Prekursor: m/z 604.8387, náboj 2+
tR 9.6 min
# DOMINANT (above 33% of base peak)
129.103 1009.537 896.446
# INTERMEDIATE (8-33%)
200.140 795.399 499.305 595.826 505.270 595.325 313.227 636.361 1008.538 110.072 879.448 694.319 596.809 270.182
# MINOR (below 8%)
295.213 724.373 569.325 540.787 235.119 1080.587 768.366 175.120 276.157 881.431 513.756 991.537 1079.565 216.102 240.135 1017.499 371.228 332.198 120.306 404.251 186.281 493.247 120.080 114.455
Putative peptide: AKLTAEYREK, 0.99
Modifications: none
Formula: C53H89N15O17
Theoretical neutral mass: 1207.6561 Da
Precursor mass error: +5.6 ppm
Share of listed intensity explained: 66%
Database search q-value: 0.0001
From protein: Propionyl-CoA carboxylase beta chain (SAMN02745219_00417, A0A1M6BJH0)
Position in protein: 452-461
Order taken from the database: Y7-R8, E9-K10
Peak annotations:
| m/z | ion |
|---|---|
| 129.103 | y1-H2O |
| 200.140 | b2 |
| 276.157 | y2 |
| 295.213 | b3-H2O |
| 313.227 | b3 |
| 505.270 | y8²⁺ |
| 569.325 | y9²⁺ |
| 595.325 | y4 |
| 595.826 | precursor-H2O²⁺ |
| 724.373 | y5 |
| 795.399 | y6 |
| 896.446 | y7 |
| 991.537 | y8-H2O |
| 1009.537 | y8 |

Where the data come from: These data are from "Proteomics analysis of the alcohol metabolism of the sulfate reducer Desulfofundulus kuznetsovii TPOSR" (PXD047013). organism=Desulfofundulus sp. TPOSR. Cell pellets sonicated in Tris-HCl, reduced (DTT), denatured (urea), alkylated (acrylamide), protein aggregation capture on magnetic beads, trypsin digestion, C8 cleanup; nanoLC C18 50 min gradient, Orbitrap Exploris 480 MS/MS, label-free quantification. Experimental condition: strain: TPOSR (DSM 110707); genome: GCF_011393055.1; material: cells; treatment: lactate (20 mM) as electron donor; time: mid-exponential phase. Digest: trypsin. The measurements used Orbitrap Exploris 480 as the mass spectrometer and HCD for fragmentation.